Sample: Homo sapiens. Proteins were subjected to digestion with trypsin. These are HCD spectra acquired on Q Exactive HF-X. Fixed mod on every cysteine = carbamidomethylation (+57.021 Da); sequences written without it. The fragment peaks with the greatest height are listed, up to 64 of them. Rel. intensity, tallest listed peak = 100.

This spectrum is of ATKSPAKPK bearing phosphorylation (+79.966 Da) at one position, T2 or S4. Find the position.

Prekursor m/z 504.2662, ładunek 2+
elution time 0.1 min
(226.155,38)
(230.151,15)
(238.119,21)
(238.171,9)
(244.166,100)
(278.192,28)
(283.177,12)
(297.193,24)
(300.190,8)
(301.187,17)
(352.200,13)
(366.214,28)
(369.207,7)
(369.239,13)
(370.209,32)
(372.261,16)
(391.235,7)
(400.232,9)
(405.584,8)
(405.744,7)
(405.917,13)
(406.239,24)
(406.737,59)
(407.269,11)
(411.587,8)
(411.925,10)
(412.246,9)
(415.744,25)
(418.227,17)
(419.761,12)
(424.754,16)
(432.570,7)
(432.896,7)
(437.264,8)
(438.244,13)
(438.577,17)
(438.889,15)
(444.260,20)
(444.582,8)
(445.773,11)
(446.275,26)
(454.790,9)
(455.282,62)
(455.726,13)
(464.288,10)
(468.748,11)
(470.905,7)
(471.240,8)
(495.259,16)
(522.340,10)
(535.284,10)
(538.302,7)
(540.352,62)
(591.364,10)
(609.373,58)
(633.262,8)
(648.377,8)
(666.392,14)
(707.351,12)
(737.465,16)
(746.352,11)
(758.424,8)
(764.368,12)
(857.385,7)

On the basis of b3+ at 301.187, y7++ at 418.227 and y6+ at 707.351, the site that fits is S4, not T2. Site: S4. Peptide: ATKS[Phospho]PAKPK.

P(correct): 0.90
Ion assignments:
244.166 y2+
540.352 y5+
455.282 precursor-H3PO4++
609.373 y6-H3PO4+
226.155 y2-H2O+
370.209 b4-H3PO4+
297.193 internal-PAK
418.227 y7++
301.187 b3+
737.465 y7-H3PO4+
495.259 precursor-H2O++
372.261 y3+
230.151 internal-TK
666.392 b7-H3PO4+
369.239 y7-H3PO4++
283.177 b3-H2O+
764.368 b7+
707.351 y6+
419.761 y8-H3PO4++
468.748 y8++
746.352 b7-H2O+
538.302 b6-H3PO4+